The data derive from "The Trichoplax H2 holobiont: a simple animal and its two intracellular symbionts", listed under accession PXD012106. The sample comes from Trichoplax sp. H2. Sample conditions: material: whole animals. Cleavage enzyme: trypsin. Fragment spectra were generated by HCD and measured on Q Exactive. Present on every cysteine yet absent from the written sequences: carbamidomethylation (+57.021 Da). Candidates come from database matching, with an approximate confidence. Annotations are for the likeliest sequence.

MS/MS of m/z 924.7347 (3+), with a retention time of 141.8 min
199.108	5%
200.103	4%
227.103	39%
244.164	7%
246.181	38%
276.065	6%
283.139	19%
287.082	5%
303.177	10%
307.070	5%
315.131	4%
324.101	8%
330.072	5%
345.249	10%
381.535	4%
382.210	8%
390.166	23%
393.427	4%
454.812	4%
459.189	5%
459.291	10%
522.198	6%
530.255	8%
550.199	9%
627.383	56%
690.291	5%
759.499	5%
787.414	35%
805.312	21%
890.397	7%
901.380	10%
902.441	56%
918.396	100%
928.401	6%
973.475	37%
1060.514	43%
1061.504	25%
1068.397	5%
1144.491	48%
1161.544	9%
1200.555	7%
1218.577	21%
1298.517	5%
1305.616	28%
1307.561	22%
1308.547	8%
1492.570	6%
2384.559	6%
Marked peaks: {"y2 +VK": 246.181, "y3 +V": 345.249, "y4 +N": 459.291, "y6 +PA": 627.383, "y7 +C": 787.414, "y8 +D": 902.441, "y9 +A": 973.475, "y10 +S": 1060.514, "y11 +T": 1161.544, "y12 +G": 1218.577, "y13 +S": 1305.616, "b5": 530.255, "b6 +C": 690.291, "b7 +D": 805.312, "b8 +L": 918.396, "b10 +PE": 1144.491, "b11 +Y": 1307.561, "y12-H2O": 1200.555, "b8-NH3": 901.380, "a8": 890.397, "internal PE-CO": 199.108, "internal PE": 227.103, "internal DC": 276.065, "internal PAN": 283.139, "internal YC": 324.101, "internal PANV": 382.210, "internal PEY": 390.166, "internal PEYC": 550.199}
Candidate peptides: {"KATNDCDLPEYCSGTSADCPANVVK": "99%"}
Share of listed intensity explained: 84% | Stretches of unproven order: K1-D5, P9-E10, P20-A21, V24-K25